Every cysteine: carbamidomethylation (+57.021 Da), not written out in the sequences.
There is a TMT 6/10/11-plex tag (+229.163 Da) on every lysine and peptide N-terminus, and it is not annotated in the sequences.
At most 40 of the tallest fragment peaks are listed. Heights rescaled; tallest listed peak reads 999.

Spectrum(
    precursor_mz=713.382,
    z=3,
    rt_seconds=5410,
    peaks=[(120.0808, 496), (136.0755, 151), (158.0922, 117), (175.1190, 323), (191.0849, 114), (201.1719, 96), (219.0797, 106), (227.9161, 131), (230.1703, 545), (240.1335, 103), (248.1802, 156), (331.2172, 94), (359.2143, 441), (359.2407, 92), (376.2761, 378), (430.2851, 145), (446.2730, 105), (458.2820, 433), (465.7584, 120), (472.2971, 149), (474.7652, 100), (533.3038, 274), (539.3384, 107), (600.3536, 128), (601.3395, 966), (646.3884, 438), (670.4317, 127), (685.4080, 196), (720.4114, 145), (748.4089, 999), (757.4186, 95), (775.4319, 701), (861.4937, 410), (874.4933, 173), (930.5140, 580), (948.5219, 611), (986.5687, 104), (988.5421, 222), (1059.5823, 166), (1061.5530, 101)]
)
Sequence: ELEFLSMANVELSSLAR
Chance of being right: 0.99
PTMs: only the fixed ones | Elemental formula: C91[13C]4H157N22[15N]O30S | Monoisotopic mass: 2137.1292 Da | Share of listed intensity explained: 77% | Cleavages seen: 15 of 16 | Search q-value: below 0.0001 | Protein's organism: Homo sapiens | Precursor neutral mass: 2137.124 Da | Residues the ladder does not order: L15-A16
Fragment assignments: 748.4089 is b4, 601.3395 is b3, 775.4319 is y7, 948.5219 is b6, 930.5140 is b6-H2O, 230.1703 is cleaved tag, 120.0808 is imm. F, 359.2143 is b1, 646.3884 is y6, 861.4937 is b5, 175.1190 is y1, 533.3038 is y5, 988.5421 is y9, 874.4933 is y8, 1059.5823 is y10, 472.2971 is b2, 720.4114 is a4, 158.0922 is y1-NH3, 191.0849 is int SM-CO, 219.0797 is int SM, 446.2730 is y4, 1061.5530 is b7-H2O, 757.4186 is y7-H2O, 331.2172 is a1, 359.2407 is y3

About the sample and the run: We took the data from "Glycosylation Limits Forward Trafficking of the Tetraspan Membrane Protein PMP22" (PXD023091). Sample origin: Homo sapiens. Sample conditions: strain: HEK293; material: cell lysate; treatment: anti-myc co-immunoprecipitation (PMP22 bait); extract: anti-myc immunoprecipitate; method: TMT 6-plex, MudPIT LC-MS/MS. The digestion used trypsin. Fragmentation was done with HCD.